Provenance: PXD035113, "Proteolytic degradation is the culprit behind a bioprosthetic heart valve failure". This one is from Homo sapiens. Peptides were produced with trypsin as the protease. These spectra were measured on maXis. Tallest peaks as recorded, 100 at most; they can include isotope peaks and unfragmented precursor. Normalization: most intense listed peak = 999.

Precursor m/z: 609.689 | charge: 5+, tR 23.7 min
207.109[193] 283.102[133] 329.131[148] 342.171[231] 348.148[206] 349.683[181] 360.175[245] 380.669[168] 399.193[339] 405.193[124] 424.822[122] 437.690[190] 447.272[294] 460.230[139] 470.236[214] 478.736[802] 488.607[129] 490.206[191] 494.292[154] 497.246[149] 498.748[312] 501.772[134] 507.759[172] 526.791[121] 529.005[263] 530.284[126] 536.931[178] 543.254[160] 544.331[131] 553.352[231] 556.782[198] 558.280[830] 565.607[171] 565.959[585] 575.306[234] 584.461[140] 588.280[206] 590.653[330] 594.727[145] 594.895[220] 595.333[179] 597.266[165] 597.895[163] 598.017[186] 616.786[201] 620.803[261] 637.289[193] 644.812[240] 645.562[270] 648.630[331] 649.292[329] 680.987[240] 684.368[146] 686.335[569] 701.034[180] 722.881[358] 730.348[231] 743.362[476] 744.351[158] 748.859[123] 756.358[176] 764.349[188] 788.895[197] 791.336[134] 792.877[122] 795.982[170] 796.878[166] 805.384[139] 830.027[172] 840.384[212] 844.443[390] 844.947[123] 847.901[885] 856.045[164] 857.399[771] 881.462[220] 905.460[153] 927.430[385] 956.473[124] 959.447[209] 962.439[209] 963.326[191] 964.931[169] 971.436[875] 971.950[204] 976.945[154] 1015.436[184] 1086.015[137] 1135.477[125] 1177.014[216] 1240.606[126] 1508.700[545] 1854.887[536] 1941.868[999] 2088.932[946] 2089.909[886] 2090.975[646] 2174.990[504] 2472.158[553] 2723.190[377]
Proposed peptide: SRWQQGNVFSC[+57.0215]SVMHEALHNHYTQK
Est. probability: 0.90
Chemical formula: C131H194N42O39S2
Calculated monoisotopic mass: 3043.3930 Da
Explained intensity: 33%
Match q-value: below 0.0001
Measured neutral mass: 3043.409 Da
Order taken from the database: S1-Q4, S10-C11, S12-V13, M14-H15, E16-L18, H19-K25
Peak annotations: b8^2 = 478.74, a4 = 530.28, b4 = 558.28, y14^3 = 565.61, y10^2 = 620.80, b5 = 686.34, b6 = 743.36, b7-NH3 = 840.38, y14^2 = 847.90, b7 = 857.40, y7 = 927.43, b8 = 956.47, y16-H2O^2 = 962.44, y16^2 = 971.44, y10 = 1240.61, y12 = 1508.70, y16 = 1941.87, y17 = 2088.93